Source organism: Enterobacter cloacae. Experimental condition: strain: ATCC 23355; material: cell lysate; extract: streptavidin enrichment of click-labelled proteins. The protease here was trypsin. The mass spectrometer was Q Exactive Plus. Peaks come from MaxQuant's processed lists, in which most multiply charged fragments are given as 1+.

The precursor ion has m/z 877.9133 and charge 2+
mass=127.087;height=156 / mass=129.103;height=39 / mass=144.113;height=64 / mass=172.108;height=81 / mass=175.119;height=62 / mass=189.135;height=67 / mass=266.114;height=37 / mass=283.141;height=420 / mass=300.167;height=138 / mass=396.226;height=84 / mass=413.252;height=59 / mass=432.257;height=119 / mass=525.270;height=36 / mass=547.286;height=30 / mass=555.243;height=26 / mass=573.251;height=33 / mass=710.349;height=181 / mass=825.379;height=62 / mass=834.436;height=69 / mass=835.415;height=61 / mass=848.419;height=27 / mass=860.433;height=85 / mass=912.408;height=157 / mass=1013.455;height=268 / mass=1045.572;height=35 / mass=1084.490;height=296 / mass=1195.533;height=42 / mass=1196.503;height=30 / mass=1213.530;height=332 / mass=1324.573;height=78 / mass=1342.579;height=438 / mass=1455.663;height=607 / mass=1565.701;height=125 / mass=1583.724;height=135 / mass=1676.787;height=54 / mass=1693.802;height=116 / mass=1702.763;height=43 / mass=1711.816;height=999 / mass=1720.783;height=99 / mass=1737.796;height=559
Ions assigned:
| m/z | ion |
|---|---|
| 432.257 | y3+ +REK |
| 547.286 | y4+ +D |
| 710.349 | y5+ +Y |
| 825.379 | y6+ +D |
| 912.408 | y7+ +S |
| 1013.455 | y8+ +T |
| 1084.490 | y9+ +A |
| 1213.530 | y10+ +E |
| 1342.579 | y11+ +E |
| 1455.663 | y12+ +I |
| 1583.724 | y13+ +Q |
| 172.108 | b1+ +(carb)-K |
| 300.167 | b2+ +Q |
| 413.252 | b3+ +I |
| 129.103 | y1-H2O+ |
| 1195.533 | y10-H2O+ |
| 1196.503 | y10-NH3+ |
| 1324.573 | y11-H2O+ |
| 1565.701 | y13-H2O+ |
| 283.141 | b2-NH3+ |
| 396.226 | b3-NH3+ |
| 525.270 | b4-NH3+ |
| 144.113 | a1+ |
What it could be:
1. (carb)-KQIEEATSDYDREK, probability 0.50
2. K(carb)QIEEATSDYDREK, probability 0.40
Positional isomers that this scan does not fully resolve.
Measured neutral mass: 1753.812 Da